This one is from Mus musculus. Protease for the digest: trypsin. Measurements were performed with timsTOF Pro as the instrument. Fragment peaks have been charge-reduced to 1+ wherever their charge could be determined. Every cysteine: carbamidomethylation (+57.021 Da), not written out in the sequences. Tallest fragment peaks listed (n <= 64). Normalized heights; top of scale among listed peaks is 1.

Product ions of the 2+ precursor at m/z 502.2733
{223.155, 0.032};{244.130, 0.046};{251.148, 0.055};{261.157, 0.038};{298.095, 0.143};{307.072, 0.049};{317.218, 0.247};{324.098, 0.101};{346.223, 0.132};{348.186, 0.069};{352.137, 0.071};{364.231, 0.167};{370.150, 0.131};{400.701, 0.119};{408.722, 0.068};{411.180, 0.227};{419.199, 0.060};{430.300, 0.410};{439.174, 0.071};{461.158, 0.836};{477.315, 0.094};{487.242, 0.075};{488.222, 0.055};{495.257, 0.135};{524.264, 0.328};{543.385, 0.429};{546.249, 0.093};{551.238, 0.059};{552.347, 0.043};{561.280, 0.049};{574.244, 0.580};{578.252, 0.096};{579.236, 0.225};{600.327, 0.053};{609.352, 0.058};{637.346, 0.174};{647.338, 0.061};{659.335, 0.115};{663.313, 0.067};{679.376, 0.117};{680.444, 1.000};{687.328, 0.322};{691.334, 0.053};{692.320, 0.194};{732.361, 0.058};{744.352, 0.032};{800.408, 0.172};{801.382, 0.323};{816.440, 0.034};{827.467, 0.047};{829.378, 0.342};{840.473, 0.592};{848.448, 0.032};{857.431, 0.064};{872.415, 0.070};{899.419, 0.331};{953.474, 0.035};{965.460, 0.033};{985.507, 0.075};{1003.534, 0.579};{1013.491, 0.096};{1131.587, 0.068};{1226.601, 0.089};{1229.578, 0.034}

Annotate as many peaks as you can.
317.22: y3+ +LGK | 430.30: y4+ +L | 543.39: y5+ +I | 680.44: y6+ +H | 840.47: y7+ +C | 324.10: b2+ +YC | 461.16: b3+ +H | 574.24: b4+ +I | 687.33: b5+ +L | 800.41: b6+ +L | 857.43: b7+ +G | 546.25: a4+ | 659.34: a5+ | 1003.53: precursor+ | 223.16: internal HI-CO | 251.15: internal HI | 298.10: internal CH | 364.23: internal HIL | 411.18: internal CHI | 477.32: internal HILL | 524.26: internal CHIL

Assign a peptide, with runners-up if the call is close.
YCHILLGK (prob. 0.99)

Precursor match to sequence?
The deviation from the calculated m/z of 502.2733 is 0.0 ppm.

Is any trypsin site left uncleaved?
None.